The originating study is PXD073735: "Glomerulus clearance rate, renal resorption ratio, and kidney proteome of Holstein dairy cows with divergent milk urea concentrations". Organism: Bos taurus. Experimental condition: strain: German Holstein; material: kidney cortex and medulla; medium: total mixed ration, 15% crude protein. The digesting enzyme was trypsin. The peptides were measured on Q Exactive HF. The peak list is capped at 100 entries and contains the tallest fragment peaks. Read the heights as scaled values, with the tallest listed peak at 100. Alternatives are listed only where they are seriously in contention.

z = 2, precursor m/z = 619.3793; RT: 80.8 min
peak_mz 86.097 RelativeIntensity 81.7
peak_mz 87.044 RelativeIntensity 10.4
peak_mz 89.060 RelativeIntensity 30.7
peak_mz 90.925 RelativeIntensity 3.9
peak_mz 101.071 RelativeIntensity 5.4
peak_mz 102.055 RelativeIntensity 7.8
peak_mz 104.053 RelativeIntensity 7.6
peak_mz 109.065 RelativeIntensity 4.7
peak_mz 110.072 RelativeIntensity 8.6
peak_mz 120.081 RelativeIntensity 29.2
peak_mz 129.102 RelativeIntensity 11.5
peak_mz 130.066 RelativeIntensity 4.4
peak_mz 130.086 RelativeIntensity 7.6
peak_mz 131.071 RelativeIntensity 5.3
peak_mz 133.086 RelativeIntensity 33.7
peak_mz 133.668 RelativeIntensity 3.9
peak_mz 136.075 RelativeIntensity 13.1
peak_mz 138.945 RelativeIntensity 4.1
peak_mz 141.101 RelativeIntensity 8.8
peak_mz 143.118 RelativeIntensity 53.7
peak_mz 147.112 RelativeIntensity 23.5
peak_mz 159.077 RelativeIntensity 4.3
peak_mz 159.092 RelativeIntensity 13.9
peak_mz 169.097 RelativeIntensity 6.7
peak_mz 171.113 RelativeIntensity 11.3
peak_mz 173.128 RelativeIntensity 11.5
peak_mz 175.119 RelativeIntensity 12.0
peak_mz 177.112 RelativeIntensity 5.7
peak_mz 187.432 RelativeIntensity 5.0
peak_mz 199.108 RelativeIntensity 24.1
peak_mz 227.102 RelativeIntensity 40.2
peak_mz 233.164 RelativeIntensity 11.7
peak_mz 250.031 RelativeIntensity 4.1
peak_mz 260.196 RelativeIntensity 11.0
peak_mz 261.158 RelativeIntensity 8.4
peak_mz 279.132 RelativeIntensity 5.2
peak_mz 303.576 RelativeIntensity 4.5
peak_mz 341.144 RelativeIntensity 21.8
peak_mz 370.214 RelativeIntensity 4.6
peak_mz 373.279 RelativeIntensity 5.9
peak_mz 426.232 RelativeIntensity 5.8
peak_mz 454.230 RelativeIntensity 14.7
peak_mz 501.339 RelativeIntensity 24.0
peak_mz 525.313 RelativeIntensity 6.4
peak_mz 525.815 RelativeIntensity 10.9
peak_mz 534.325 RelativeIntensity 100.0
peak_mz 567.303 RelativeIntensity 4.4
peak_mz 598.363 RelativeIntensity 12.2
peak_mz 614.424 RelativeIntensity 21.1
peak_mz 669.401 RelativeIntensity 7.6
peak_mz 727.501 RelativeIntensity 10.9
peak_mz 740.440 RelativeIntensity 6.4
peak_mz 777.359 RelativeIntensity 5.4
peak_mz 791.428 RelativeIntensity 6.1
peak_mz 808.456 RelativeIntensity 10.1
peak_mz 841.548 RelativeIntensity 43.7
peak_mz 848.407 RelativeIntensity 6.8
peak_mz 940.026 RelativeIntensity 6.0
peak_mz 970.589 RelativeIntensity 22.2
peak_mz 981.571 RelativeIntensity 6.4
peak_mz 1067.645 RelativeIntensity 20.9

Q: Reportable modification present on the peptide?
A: No, none.

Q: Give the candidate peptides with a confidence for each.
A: {"GIPENLIGALLK": "99%"}

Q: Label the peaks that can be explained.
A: y10++ at 534.325, immonium L/I at 86.097, a2+ at 143.118, y8+ at 841.548, PE internal at 227.102, PE-CO internal at 199.108, y5+ at 501.339, y1+ at 147.112, y9+ at 970.589, PEN internal at 341.144, y6+ at 614.424, y10+ at 1067.645, IPEN internal at 454.230, y1-H2O+ at 129.102, b2+ at 171.113, y2+ at 260.196, y7+ at 727.501, y10-NH3++ at 525.815, immonium E at 102.055, y1-NH3+ at 130.086, y10-H2O++ at 525.313, y3+ at 373.279

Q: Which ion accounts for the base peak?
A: m/z 534.325 = y10++; the last 10 residues (PENLIGALLK), charge 2+.

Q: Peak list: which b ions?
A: b2.

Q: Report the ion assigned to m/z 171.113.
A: mz=171.113; ion=b2+; description=the first 2 residues (GI), charge 1+